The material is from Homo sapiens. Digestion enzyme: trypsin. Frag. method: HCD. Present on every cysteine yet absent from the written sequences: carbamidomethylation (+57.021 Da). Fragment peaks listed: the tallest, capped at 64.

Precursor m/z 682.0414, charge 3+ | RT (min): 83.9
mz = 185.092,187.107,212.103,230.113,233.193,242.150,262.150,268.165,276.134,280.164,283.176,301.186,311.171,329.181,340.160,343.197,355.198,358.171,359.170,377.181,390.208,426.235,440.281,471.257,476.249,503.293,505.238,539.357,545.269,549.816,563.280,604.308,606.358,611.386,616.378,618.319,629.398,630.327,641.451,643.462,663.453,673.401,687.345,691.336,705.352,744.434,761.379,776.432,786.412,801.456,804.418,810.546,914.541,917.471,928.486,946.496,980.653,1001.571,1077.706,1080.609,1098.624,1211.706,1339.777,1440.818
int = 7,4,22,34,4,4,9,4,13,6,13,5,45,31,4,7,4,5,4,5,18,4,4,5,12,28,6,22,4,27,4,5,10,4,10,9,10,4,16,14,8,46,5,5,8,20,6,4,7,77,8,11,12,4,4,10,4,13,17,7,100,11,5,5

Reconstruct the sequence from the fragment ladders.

The precursor, m/z 682.0414 with charge state 3+, has neutral mass 2043.102 Da.

y ions in order from the C-terminus, measured from water plus a proton (19.018):
y2 262.150: +243.132 = a gap that may be D + K, or R + S (this step gives no order)
y3 390.208: +128.058 = Q
y4 503.293: +113.085 = L/I
y5 616.378: +113.085 = L/I
y6 673.401: +57.023 = G
y7 744.434: +71.033 = A
y8 801.456: +57.022 = G
y9 914.541: +113.085 = L/I
y10 1001.571: +87.030 = S
y11 1098.624: +97.053 = P
y12 1211.706: +113.082 = L/I
y13 1339.777: +128.071 = Q
y14 1440.818: +101.041 = T
Remaining mass between the last y ion and MH+: 603.29 = a gap, left open

Start at 1.007 (a proton) and follow the b series from the N-terminus:
b2 230.113: +229.106 = a gap that may be Q + T (this step gives no order)
b3 329.181: +99.068 = V
b4 476.249: +147.068 = F
b5 604.308: +128.059 = Q
b6 705.352: +101.044 = T
b8 946.496: +241.144 = a gap that may be L/I + Q (this step gives no order)

From these steps alone: (229.106 Da)VFQTQLPSLGAGLLQ(243.132 Da). I and L are not distinguished.

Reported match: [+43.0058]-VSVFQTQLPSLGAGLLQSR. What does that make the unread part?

Gap 229.106 -> [+43.0058]-VS (229.106)
Gap 243.132 -> SR (243.133)
The peptide's calculated mass is 2043.111 Da.

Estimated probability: 99%
Fragment matches:
185.092  int. PS
187.107  int. SV
212.103  b2-H2O+
230.113  b2+
242.150  int. QL
262.150  y2+
276.134  int. FQ
301.186  a3+
311.171  b3-H2O+
329.181  b3+
340.160  int. QTQ-H2O
343.197  int. TQL
355.198  int. PSLG
358.171  int. QTQ
359.170  int. FQT-H2O
377.181  int. FQT
390.208  y3+
426.235  int. QLPS
471.257  int. QTQL
476.249  b4+
503.293  y4+
505.238  int. FQTQ
549.816  y11++
604.308  b5+
606.358  y12++
616.378  y5+
673.401  y6+
687.345  b6-H2O+
705.352  b6+
744.434  y7+
776.432  y15-NH3++
801.456  y8+
914.541  y9+
928.486  b8-H2O+
946.496  b8+
1001.571  y10+
1080.609  y11-H2O+
1098.624  y11+
1211.706  y12+
1339.777  y13+
1440.818  y14+